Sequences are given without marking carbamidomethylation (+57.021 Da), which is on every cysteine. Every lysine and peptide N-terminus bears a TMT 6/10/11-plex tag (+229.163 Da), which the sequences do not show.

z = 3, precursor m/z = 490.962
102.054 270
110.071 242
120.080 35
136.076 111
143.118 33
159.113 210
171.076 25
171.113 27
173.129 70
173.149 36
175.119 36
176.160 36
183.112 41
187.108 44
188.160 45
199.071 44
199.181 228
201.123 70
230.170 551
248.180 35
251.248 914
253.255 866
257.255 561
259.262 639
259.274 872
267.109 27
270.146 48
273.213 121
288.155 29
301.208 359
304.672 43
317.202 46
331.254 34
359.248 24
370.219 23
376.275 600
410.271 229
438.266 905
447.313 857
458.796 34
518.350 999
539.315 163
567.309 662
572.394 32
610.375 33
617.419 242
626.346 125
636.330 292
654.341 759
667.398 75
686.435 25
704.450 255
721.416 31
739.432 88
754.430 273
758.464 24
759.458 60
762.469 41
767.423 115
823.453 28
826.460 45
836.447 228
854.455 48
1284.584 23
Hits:
1. AHESLSVAAK | 0.99
Chemical formula: C59[13C]8H113N15[15N]2O19
Monoisotopic mass: 1469.8608 Da
Explained intensity: 62%
Bonds covered: 9 of 9
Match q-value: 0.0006
Stretches of unproven order: none
What each peak is:
- 102.054: immonium E
- 110.071: immonium H
- 143.118: internal VA-CO
- 159.113: internal SV-CO
- 171.113: internal VA
- 173.129: internal SL-CO
- 183.112: internal SL-H2O
- 187.108: internal SV
- 201.123: internal SL
- 230.170: tag ion
- 267.109: internal HE
- 270.146: internal SLS-H2O
- 273.213: a1
- 288.155: internal SLS
- 301.208: b1
- 359.248: y1-NH3
- 376.275: y1
- 410.271: a2
- 438.266: b2
- 447.313: y2
- 518.350: y3
- 539.315: a3
- 567.309: b3
- 617.419: y4
- 626.346: a4
- 636.330: b4-H2O
- 654.341: b4
- 686.435: y5-H2O
- 704.450: y5
- 739.432: a5
- 767.423: b5
- 826.460: a6
- 836.447: b6-H2O
- 854.455: b6

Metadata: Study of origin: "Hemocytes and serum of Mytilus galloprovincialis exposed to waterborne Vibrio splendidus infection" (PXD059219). The sample was prepared from Mytilus galloprovincialis. Conditions of this sample: run type: fraction series; material: hemocytes; tmt mix: 5 control and 5 Vibrio splendidus infected pools; fraction: high pH fraction 5. Enzyme: trypsin. The instrument was LTQ Orbitrap Elite.